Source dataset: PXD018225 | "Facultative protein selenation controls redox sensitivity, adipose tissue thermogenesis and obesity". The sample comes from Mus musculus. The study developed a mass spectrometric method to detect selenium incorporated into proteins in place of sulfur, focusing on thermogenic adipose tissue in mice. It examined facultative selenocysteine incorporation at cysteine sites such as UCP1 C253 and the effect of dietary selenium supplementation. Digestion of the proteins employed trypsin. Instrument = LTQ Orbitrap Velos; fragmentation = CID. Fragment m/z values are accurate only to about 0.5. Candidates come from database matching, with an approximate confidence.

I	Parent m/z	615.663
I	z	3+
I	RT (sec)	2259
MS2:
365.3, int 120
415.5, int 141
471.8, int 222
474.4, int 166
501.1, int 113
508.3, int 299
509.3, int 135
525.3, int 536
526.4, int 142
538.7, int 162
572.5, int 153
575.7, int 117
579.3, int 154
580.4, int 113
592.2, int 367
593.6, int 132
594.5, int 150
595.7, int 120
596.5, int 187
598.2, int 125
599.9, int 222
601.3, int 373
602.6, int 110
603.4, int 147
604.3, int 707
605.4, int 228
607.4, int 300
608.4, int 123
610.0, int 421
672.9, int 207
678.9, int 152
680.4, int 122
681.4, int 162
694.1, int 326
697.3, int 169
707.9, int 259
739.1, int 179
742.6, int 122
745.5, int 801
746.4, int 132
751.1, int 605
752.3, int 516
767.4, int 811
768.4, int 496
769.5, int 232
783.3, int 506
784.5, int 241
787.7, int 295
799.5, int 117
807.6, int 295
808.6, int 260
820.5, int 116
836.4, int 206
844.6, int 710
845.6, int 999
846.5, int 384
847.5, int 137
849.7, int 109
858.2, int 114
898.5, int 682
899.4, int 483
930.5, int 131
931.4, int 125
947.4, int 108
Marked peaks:
474.4 → y8^2
508.3 → y4-17
509.3 → y4-17 13C
525.3 → y4
526.4 → y4 13C
579.3 → y5-17
596.5 → y5
604.3 → b3
605.4 → b3 13C
610.0 → prec-18^3
697.3 → y6
767.4 → b4
768.4 → b4 13C
787.7 → b11^2
898.5 → b5
899.4 → b5 13C
947.4 → y8
Call: [+229.1629]-LFNYMYSTAPRPR
Est. probability: 0.99
Mods: a TMT 6/10/11-plex tag on the N-terminus | Calculated mass: 1843.9606 Da | Protein's organism: Mus musculus | Precursor neutral mass: 1843.967 Da | Order taken from the database: L1-N3, Y6-S7, P10-R11, P12-R13